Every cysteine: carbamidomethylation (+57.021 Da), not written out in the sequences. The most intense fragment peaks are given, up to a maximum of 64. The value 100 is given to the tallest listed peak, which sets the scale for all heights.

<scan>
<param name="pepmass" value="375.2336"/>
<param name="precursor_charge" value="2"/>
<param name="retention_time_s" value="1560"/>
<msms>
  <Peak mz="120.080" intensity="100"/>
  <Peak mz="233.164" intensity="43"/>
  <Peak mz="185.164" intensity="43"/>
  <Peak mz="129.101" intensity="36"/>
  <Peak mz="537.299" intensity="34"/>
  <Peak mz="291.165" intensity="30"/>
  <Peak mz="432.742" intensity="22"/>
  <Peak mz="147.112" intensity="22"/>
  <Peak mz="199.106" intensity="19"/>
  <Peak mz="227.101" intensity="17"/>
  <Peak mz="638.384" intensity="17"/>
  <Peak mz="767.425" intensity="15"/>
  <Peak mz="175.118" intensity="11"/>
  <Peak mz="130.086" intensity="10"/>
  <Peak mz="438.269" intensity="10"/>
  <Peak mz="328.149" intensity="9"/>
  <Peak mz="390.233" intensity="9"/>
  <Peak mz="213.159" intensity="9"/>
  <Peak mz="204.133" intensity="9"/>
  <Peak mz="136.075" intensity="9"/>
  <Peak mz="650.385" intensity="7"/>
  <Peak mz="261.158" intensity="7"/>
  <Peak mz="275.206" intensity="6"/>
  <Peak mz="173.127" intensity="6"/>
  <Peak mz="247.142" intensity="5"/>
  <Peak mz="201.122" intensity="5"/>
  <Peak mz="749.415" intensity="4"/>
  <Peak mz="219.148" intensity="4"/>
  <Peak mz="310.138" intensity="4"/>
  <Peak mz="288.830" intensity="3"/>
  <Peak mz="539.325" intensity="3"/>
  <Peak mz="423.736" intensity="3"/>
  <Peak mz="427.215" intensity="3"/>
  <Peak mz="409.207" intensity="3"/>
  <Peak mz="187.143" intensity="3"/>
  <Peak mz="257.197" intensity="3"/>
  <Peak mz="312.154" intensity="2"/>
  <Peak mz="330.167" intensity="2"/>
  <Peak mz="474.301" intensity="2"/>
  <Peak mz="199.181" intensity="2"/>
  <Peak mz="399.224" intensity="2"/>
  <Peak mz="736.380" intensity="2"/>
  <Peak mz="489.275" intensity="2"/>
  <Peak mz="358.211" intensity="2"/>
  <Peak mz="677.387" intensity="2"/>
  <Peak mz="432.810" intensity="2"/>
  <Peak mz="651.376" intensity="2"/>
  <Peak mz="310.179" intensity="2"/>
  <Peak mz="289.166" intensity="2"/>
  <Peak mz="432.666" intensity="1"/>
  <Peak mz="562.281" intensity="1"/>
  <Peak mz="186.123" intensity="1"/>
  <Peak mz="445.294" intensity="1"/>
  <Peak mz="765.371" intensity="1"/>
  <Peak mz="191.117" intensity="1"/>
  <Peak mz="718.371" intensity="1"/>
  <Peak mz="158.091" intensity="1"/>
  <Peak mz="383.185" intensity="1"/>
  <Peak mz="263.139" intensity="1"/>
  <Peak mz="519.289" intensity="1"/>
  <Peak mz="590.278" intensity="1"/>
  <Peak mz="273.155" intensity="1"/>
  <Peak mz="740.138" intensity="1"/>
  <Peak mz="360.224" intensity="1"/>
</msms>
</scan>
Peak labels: 147.112 is y(1) +K; 204.133 is y(2) +G; 291.165 is y(3) +S; 390.233 is y(4) +V; 537.299 is y(5) +F; 650.385 is y(6) +I; 213.159 is b(2) +VI; 360.224 is b(3) +F; 129.101 is y(1)-H2O; 130.086 is y(1)-NH3; 186.123 is y(2)-H2O; 273.155 is y(3)-H2O; 519.289 is y(5)-H2O; 185.164 is a(2); 219.148 is FV-CO internal; 233.164 is IF-CO internal; 247.142 is FV internal; 261.158 is IF internal; 120.080 is F immonium
What it could be:
- VIFVSGK, probability 0.90
PTMs: none | Calculated mass: 748.4483 Da | Bonds covered: 6 of 6 | Source protein: Probable 2-oxoadipate dehydrogenase complex component E1 homolog (ogdh-2, Q23629) | Location: 798-804 | Stretches of unproven order: none

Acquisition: Material from Caenorhabditis elegans was analysed. Immunoprecipitation-mass spectrometry was used to identify protein components of PGL granules in heat-stressed Caenorhabditis elegans embryos. GFP::PGL-3 was pulled down with GFP-Trap beads from extracts of embryos grown at 26 °C and compared with a GFP-only control pull-down. The sample: material: embryos; treatment: heat stress (26 °C); extract: GFP-Trap immunoprecipitation. enzyme=trypsin. Mass spectrometer: Orbitrap Exploris 480. Fragmentation method: HCD.